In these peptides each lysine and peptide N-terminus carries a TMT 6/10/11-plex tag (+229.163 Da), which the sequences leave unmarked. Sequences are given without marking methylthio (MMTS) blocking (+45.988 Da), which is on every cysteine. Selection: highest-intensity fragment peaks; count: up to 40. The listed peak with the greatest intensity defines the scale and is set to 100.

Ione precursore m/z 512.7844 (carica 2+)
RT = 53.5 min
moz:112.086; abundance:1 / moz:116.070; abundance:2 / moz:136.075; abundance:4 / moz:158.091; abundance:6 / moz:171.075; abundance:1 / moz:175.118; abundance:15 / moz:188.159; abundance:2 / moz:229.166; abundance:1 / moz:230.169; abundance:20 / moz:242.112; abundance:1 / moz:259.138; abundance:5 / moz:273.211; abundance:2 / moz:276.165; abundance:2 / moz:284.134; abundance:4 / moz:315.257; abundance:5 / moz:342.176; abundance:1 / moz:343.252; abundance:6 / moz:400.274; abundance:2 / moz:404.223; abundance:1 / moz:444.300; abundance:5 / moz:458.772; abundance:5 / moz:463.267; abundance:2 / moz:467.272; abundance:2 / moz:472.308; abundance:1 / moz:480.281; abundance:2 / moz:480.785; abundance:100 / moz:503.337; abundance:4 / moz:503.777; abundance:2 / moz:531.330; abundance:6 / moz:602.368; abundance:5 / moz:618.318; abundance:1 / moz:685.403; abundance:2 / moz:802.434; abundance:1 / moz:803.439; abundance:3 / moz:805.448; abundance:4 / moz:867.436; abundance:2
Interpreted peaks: 480.79 [prec-CH4SO^2+], 230.17 [whole tag], 175.12 [y(1)], 343.25 [b(1)], 158.09 [y(1)-NH3], 531.33 [b(3)], 259.14 [y(2)-NH3], 315.26 [a(1)], 602.37 [b(4)], 444.30 [b(2)], 503.34 [a(3)], 685.40 [b(5)-CH4SO], 276.17 [y(2)], 503.78 [prec-H2O^2+], 618.32 [y(6)-CH4SO], 112.09 [R-NH3 immonium]
Best match: LTSAM[Oxidation]TR
Probability: 0.99
PTMs: oxidation on M5; Chemical formula: C39[13C]4H78N11[15N]O14S; Calculated monoisotopic mass: 1023.5586 Da; Share of listed intensity explained: 81%; Bond coverage: 6 of 6; Observed mass: 1023.554 Da; Order taken from the database: none

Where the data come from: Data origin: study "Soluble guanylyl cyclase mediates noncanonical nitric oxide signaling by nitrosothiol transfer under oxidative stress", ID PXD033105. Species listed for the study: Mus musculus and Rattus norvegicus. The digest was prepared with trypsin. The instrument was Q Exactive HF.